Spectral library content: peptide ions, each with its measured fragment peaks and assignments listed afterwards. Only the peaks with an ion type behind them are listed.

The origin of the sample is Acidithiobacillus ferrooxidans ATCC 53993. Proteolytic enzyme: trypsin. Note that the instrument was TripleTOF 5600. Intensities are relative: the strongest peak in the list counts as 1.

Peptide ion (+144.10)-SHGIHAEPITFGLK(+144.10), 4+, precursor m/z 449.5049
- 110.073 | 0.400 <imm(H)>,
- 120.082 | 0.838 <imm(F)>,
- 227.104 | 0.180 <internal EP>,
- 232.138 | 0.080 <b1>,
- 291.214 | 1.000 <y1>,
- 308.170 | 0.117 <internal HGI>,
- 351.192 | 0.078 <b2-H2O>,
- 369.194 | 0.123 <b2>,
- 404.302 | 0.353 <y2>,
- 426.224 | 0.667 <b3>,
- 461.322 | 0.685 <y3>,
- 487.250 | 0.216 <b8++>,
- 502.264 | 0.052 <b13+++>,
- 511.312 | 0.396 <a4>,
- 521.290 | 0.047 <b4-H2O>,
- 539.300 | 0.978 <b4>,
- 608.386 | 0.280 <y4>,
- 648.373 | 0.466 <a5>,
- 676.367 | 0.267 <b5>,
- 709.438 | 0.065 <y5>,
- 747.403 | 0.138 <b6>,
- 876.449 | 0.658 <b7>
Probability: 99%

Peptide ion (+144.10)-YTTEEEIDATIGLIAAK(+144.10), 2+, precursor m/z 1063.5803
- 291.211 | 0.432 <y1>,
- 362.256 | 0.233 <y2>,
- 433.284 | 0.572 <y3>,
- 546.369 | 0.207 <y4>,
- 611.311 | 0.180 <a4>,
- 639.300 | 0.416 <b4>,
- 716.474 | 0.809 <y6>,
- 744.419 | 0.256 <y13++>,
- 768.346 | 0.672 <b5>,
- 897.404 | 1.000 <b6>,
- 1001.661 | 0.209 <y9>,
- 1010.466 | 0.299 <b7>,
- 1116.675 | 0.535 <y10>,
- 1125.515 | 0.396 <b8>,
- 1196.531 | 0.263 <b9>,
- 1229.766 | 0.234 <y11>,
- 1279.605 | 0.415 <b10-H2O>,
- 1358.783 | 0.254 <y12>,
- 1392.683 | 0.163 <b11-H2O>,
- 1487.824 | 0.474 <y13>
Probability: 99%

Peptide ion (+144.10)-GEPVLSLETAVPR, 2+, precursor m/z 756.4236
- 145.111 | 0.066 <intact tag>,
- 174.138 | 0.061 <a1>,
- 175.118 | 0.066 <y1>,
- 202.133 | 0.103 <b1>,
- 255.148 | 0.150 <y2-NH3>,
- 272.174 | 0.133 <y2>,
- 303.179 | 0.354 <a2>,
- 331.174 | 0.495 <b2>,
- 428.224 | 0.252 <b3>,
- 527.300 | 0.327 <b4>,
- 543.317 | 0.144 <y5>,
- 640.386 | 0.207 <b5>,
- 672.375 | 0.159 <y6>,
- 709.392 | 0.107 <b6-H2O>,
- 785.448 | 0.200 <y7>,
- 872.478 | 0.543 <y8>,
- 969.545 | 0.105 <b8>,
- 985.581 | 0.512 <y9>,
- 1084.639 | 0.224 <y10>,
- 1164.669 | 0.064 <y11-NH3>,
- 1181.687 | 1.000 <y11>,
- 1310.718 | 0.165 <y12>,
- 1511.854 | 0.806 <parent>
Probability: 99%

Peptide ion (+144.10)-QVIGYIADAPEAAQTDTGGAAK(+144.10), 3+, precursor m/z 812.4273
- 199.107 | 0.082 <internal PE-CO>,
- 227.103 | 0.269 <internal PE>,
- 245.175 | 0.063 <a1>,
- 273.169 | 0.321 <b1>,
- 291.219 | 0.353 <y1>,
- 298.140 | 0.263 <internal APE>,
- 344.242 | 0.087 <a2>,
- 362.252 | 0.339 <y2>,
- 369.176 | 0.089 <internal APEA>,
- 372.236 | 0.366 <b2>,
- 433.292 | 0.121 <y3>,
- 457.333 | 0.101 <a3>,
- 485.319 | 0.447 <b3>,
- 490.314 | 0.144 <y4>,
- 542.344 | 0.677 <b4>,
- 547.330 | 0.357 <y5>,
- 630.361 | 0.072 <y6-H2O>,
- 648.385 | 0.476 <y6>,
- 677.410 | 0.344 <a5>,
- 705.402 | 1.000 <b5>,
- 745.389 | 0.057 <y7-H2O>,
- 763.399 | 0.287 <y7>,
- 790.497 | 0.068 <a6>,
- 818.485 | 0.442 <b6>,
- 846.432 | 0.063 <y8-H2O>,
- 864.463 | 0.411 <y8>,
- 889.530 | 0.176 <b7>,
- 974.493 | 0.063 <y9-H2O>,
- 987.520 | 0.038 <b8-NH3>,
- 992.498 | 0.141 <y9>,
- 1004.554 | 0.632 <b8>,
- 1045.555 | 0.073 <y10-H2O>,
- 1063.543 | 0.192 <y10>,
- 1075.591 | 0.417 <b9>,
- 1116.563 | 0.057 <y11-H2O>,
- 1134.598 | 0.103 <y11>,
- 1263.646 | 0.036 <y12>,
- 1342.658 | 0.066 <y13-H2O>,
- 1360.692 | 0.108 <y13>
Probability: 99%

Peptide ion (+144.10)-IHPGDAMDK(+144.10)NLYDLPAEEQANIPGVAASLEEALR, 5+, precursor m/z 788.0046
- 110.071 | 0.087 <imm(H)>,
- 136.075 | 0.093 <imm(Y)>,
- 145.108 | 0.102 <intact tag>,
- 155.080 | 0.155 <internal PG>,
- 169.096 | 0.079 <internal PA>,
- 175.117 | 0.069 <y1>,
- 235.117 | 0.065 <internal HP>,
- 241.081 | 0.091 <internal EE-H2O>,
- 254.147 | 0.172 <internal PGV>,
- 258.194 | 0.078 <b1>,
- 259.092 | 0.063 <internal EE>,
- 298.136 | 0.186 <internal PAE>,
- 325.184 | 0.099 <internal NIP>,
- 359.239 | 0.121 <y3>,
- 395.249 | 0.294 <b2>,
- 488.280 | 0.161 <y4>,
- 555.239 | 0.091 <internal PAEEQ>,
- 617.311 | 0.242 <y5>,
- 626.271 | 0.070 <internal PAEEQA>,
- 664.348 | 0.124 <b5>,
- 730.402 | 0.142 <y6>,
- 735.380 | 0.069 <b6>,
- 817.432 | 0.334 <y7>,
- 888.476 | 0.290 <y8>,
- 959.505 | 0.418 <y9>,
- 981.458 | 0.096 <b8>,
- 1024.495 | 0.074 <y20-NH3++>,
- 1058.558 | 0.163 <y10>,
- 1115.589 | 0.209 <y11>,
- 1194.635 | 0.116 <y12-H2O>,
- 1212.654 | 1.000 <y12>,
- 1367.689 | 0.183 <b10>,
- 1643.832 | 0.071 <b12>,
- 1758.883 | 0.069 <b13>,
- 1871.932 | 0.320 <b14>,
- 2040.021 | 0.076 <b16>
Probability: 99%